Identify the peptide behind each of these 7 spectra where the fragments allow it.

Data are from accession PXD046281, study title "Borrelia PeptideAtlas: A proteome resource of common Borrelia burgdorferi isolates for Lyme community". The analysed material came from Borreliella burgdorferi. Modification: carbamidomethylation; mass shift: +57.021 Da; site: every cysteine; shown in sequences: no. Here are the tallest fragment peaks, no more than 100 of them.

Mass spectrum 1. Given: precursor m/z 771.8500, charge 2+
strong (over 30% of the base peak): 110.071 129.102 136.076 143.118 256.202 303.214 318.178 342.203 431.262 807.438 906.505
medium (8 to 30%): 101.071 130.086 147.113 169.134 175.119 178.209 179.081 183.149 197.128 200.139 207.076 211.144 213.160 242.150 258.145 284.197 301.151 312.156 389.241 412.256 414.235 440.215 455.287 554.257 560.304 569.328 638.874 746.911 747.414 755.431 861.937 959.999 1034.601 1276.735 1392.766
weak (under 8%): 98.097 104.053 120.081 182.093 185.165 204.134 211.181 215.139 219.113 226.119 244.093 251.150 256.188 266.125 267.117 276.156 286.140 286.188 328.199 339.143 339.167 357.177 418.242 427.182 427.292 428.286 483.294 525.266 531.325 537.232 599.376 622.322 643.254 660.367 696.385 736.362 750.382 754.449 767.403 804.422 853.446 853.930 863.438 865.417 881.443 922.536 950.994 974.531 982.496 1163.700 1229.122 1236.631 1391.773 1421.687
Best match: no reliable match

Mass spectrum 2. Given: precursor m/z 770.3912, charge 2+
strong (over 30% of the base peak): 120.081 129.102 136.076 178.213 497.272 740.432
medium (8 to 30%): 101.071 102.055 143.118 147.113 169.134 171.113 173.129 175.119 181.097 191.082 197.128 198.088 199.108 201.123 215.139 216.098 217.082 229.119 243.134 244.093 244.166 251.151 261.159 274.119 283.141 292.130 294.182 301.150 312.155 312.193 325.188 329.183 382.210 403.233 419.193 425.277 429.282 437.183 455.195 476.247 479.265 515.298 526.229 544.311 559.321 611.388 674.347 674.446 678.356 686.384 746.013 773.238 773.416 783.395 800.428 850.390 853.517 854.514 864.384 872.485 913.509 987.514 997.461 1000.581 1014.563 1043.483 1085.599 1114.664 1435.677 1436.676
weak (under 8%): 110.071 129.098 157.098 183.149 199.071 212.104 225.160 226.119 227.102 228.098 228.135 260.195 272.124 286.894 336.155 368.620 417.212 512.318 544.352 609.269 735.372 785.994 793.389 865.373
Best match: (+42.01)-FTYATLNPINTNK as its M+1 isotope
Est. probability: 0.90
Other candidates: none found
Explained intensity: 24%; Backbone bonds with an ion: 8 of 12; Order taken from the database: F1-Y3, P8-I9, N10-T11
Marked peaks:
120.081: imm F
129.102: y1-H2O
136.076: imm Y
147.113: y1
261.159: y2
476.247: y4
686.384: y6
783.395: y7-NH3
800.428: y7
913.509: y8
1014.563: y9
1085.599: y10

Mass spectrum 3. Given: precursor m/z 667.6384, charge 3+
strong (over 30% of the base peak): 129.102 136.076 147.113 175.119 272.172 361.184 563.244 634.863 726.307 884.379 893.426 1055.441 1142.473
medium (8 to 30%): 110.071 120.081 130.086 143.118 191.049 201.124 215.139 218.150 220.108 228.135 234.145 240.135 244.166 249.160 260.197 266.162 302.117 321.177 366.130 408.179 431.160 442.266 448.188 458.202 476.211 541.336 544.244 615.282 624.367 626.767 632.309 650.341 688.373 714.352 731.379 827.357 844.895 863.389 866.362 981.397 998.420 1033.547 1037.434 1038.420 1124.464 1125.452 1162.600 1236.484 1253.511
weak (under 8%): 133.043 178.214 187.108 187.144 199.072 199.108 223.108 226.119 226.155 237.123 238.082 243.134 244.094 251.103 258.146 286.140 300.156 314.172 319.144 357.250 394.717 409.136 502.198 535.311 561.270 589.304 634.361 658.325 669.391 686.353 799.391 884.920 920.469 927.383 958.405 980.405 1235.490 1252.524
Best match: (+42.01)-M(+15.99)KELAVQSGNGTYSDADR as its M+1 isotope
Est. probability: 0.98
Other candidates: none found
Explained intensity: 40%; Backbone bonds with an ion: 10 of 17; Order taken from the database: M1-Q7, A16-D17
Marked peaks:
136.076: imm Y
175.119: y1
314.172: ELA internal
361.184: y3
366.130: YSD internal
442.266: KELA internal
458.202: y4-H2O
476.211: y4
563.244: y5
626.767: y12-H2O^2+
726.307: y6
827.357: y7
866.362: y8-H2O
884.379: y8
980.405: y9-H2O
981.397: y9-NH3
998.420: y9
1037.434: y10-H2O
1038.420: y10-NH3
1055.441: y10
1124.464: y11-H2O
1125.452: y11-NH3
1142.473: y11
1252.524: y12-H2O
1253.511: y12-NH3

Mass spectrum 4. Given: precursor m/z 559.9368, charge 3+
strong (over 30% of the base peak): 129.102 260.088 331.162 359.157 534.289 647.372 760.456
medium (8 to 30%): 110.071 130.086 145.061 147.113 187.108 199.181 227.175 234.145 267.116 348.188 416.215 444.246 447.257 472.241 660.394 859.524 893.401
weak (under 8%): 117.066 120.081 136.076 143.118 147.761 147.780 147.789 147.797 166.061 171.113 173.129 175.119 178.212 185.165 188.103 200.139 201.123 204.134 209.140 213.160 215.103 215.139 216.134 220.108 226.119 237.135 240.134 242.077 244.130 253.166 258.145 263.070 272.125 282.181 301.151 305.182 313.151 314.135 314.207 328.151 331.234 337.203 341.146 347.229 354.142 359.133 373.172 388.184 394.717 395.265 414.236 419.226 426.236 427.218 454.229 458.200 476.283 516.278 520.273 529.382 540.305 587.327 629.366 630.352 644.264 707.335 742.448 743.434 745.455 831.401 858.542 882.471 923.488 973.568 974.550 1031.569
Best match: none found

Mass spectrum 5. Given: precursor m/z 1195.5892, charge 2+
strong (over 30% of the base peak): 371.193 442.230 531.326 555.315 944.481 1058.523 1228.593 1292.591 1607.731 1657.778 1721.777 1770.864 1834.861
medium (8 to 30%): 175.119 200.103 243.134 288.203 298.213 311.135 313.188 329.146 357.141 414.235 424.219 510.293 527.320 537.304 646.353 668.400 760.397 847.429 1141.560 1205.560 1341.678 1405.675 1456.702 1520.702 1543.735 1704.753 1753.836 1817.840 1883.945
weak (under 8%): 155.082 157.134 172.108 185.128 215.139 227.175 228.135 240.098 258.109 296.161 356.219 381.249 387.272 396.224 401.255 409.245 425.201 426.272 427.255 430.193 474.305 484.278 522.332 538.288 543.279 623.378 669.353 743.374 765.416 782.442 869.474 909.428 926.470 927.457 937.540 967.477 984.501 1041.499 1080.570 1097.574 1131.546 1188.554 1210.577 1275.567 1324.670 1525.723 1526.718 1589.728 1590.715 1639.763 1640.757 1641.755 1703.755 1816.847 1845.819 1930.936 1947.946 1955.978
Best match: IEQAILNSDLSM(+15.99)NPSNDGSVIR as its M+1 isotope
Est. probability: 0.99
Other candidates: none found
Explained intensity: 89%; Backbone bonds with an ion: 20 of 21; Order taken from the database: I1-E2
Marked peaks:
157.134: AI-CO internal
172.108: QA-CO internal
175.119: y1
185.128: AI internal
200.103: QA internal
215.139: a2
227.175: IL internal
228.135: LN internal
240.098: EQ-H2O internal
243.134: b2
258.109: EQ internal
288.203: y2
298.213: AIL internal
311.135: EQA-H2O internal
313.188: QAI internal
329.146: EQA internal
371.193: b3
387.272: y3
414.235: a4
424.219: b4-H2O
425.201: b4-NH3
426.272: QAIL internal
430.193: LNSD internal
442.230: b4
474.305: y4
527.320: a5
531.326: y5
537.304: b5-H2O
538.288: b5-NH3
555.315: b5
646.353: y6
668.400: b6
743.374: y7-NH3
760.397: y7
765.416: b7-NH3
782.442: b7
847.429: y8
869.474: b8
909.428: y17-NH3^2+
926.470: y9-H2O
927.457: y9-NH3
944.481: y9
967.477: b9-NH3
984.501: b9
1041.499: y10-NH3
1058.523: y10
1141.560: y11-CH4SO
1205.560: y11
1228.593: y12-CH4SO
1275.567: y12-NH3
1292.591: y12
1341.678: y13-CH4SO
1405.675: y13
1456.702: y14-CH4SO
1520.702: y14
1525.723: b14-NH3
1526.718: b14-NH3 iso1
1543.735: y15-CH4SO
1589.728: y15-H2O
1590.715: y15-NH3
1607.731: y15
1657.778: y16-CH4SO
1703.755: y16-H2O
1704.753: y16-NH3
1721.777: y16
1770.864: y17-CH4SO
1816.847: y17-H2O
1817.840: y17-NH3
1834.861: y17
1883.945: y18-CH4SO
1930.936: y18-NH3
1947.946: y18

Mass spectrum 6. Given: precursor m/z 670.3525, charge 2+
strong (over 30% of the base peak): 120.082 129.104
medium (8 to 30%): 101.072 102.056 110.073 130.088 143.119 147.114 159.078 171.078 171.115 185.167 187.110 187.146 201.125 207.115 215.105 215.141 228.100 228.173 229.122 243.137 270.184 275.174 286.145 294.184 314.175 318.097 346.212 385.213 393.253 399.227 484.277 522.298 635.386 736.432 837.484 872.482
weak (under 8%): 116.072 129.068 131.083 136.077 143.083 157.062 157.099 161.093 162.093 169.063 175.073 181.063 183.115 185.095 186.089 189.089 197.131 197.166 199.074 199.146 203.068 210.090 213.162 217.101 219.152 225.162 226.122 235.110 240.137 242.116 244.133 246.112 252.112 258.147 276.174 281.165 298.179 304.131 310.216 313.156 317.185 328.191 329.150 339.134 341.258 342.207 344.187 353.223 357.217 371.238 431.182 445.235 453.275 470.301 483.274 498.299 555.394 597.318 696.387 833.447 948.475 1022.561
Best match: no confident match

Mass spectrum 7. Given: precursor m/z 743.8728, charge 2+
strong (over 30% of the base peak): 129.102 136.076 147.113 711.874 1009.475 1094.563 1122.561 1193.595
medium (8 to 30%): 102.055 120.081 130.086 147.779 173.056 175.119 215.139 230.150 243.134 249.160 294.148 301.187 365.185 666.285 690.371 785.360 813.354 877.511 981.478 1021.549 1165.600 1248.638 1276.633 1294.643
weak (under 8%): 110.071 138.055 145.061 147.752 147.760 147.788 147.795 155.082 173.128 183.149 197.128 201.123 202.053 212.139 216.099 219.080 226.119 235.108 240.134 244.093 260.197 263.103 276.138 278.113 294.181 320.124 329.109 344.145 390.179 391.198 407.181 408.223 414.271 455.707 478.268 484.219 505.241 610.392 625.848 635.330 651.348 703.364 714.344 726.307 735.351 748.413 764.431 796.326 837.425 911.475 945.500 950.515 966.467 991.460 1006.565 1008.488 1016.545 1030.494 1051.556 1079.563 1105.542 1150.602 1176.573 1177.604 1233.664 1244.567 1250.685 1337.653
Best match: unassigned